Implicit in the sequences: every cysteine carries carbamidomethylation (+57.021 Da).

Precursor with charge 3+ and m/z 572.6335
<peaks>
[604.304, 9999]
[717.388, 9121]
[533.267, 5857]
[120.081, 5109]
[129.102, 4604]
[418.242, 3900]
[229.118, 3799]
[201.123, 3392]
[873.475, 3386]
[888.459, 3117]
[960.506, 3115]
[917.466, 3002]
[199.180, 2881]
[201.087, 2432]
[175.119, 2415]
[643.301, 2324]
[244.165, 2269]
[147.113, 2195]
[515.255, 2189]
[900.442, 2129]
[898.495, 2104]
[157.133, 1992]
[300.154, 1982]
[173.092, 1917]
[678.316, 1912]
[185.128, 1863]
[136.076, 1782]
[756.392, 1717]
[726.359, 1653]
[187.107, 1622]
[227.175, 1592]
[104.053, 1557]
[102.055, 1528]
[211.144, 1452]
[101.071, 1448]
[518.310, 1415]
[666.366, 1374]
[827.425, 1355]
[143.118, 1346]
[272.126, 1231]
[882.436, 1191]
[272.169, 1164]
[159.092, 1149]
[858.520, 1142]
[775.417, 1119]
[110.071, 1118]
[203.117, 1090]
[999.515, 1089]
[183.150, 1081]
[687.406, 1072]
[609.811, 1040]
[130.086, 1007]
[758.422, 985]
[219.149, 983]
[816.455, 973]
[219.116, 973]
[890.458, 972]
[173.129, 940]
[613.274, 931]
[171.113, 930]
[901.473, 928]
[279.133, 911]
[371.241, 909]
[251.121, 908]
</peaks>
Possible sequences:
1) VEAASGQLSGVLADGVSR [99%]
Mods: none
Molecular formula: C71H122N22O27
Monoisotopic mass: 1714.8850 Da
Precursor error: -3.7 ppm
Matched intensity: 54%
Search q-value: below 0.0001
Ion assignments: y6 (604.304); y7 (717.388); y5 (533.267); y4 (418.242); b2 (229.118); a2 (201.123); y9 (873.475); y10 (960.506); int. EA (201.087); y1 (175.119); b7 (643.301); b6 (515.255); b10 (900.442); int. LA-CO (157.133); b3 (300.154); int. EA-CO (173.092); int. LA (185.128); b8 (756.392); int. VS (187.107); immonium E (102.055); immonium Q (101.071); int. EAA (272.126); b10-H2O (882.436); b11 (999.515); y8 (816.455)

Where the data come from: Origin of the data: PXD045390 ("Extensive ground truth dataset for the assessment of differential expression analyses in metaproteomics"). Protein digestion was performed with trypsin. Instrument = Orbitrap Exploris 480; fragmentation = HCD.